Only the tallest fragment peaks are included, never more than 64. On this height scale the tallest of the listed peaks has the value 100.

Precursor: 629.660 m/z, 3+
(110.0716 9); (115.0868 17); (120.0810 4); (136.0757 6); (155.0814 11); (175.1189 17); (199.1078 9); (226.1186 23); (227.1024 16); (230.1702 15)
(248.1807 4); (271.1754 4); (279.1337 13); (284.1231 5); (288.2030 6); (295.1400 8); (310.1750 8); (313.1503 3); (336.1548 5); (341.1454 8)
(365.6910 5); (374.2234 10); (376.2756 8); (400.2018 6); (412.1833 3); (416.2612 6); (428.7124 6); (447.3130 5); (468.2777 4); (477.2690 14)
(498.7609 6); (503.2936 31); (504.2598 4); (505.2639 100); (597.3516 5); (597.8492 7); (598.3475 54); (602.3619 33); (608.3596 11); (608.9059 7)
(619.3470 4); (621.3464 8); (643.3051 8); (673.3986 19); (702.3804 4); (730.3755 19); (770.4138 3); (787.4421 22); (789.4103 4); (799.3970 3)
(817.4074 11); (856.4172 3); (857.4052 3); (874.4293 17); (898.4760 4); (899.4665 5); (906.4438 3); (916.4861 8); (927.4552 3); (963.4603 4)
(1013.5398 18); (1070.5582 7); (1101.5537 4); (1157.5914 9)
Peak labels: 155.0814 is internal-GP, 175.1189 is y1, 199.1078 is internal-PE-CO, 226.1186 is internal-PQ, 227.1024 is internal-PE, 230.1702 is tag ion, 271.1754 is y2-NH3, 284.1231 is internal-GPE, 288.2030 is y2, 295.1400 is internal-PQS-H2O, 313.1503 is internal-PQS, 341.1454 is internal-PEN, 374.2234 is b2, 412.1833 is internal-PENA, 416.2612 is y3, 477.2690 is a3, 498.7609 is y9-NH3++, 503.2936 is y4, 505.2639 is b3, 602.3619 is y5, 673.3986 is y6, 702.3804 is a5, 730.3755 is b5, 770.4138 is y7-NH3, 787.4421 is y7, 789.4103 is a6, 799.3970 is b6-H2O, 817.4074 is b6, 856.4172 is b7-H2O, 857.4052 is b7-NH3, 874.4293 is b7, 898.4760 is y8-H2O, 899.4665 is y8-NH3, 916.4861 is y8, 1013.5398 is y9, 1070.5582 is y10, 1157.5914 is y11
Potential peptides: {"[TMT6plex]-SGMPQSGPENAVSQLR": "99%"}
Mods: a TMT 6/10/11-plex tag on the N-terminus
Elemental formula: C75[13C]4H132N23[15N]O27S
Calculated mass: 1885.9519 Da
Share of listed intensity explained: 69%
Organism: Oceanidesulfovibrio marinus
Neutral mass: 1885.958 Da
Peptide ends: one end was not made by the enzyme
Order not shown by the fragments: S1-G2, P4-Q5

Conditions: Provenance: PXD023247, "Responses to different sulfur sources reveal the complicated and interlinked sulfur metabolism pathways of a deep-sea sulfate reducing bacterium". Organism of origin: Oceanidesulfovibrio marinus. Conditions of this sample: run type: fraction series; strain: CS1; material: cells. The digest was prepared with trypsin. Spectra from Q Exactive Plus, fragmentation method HCD.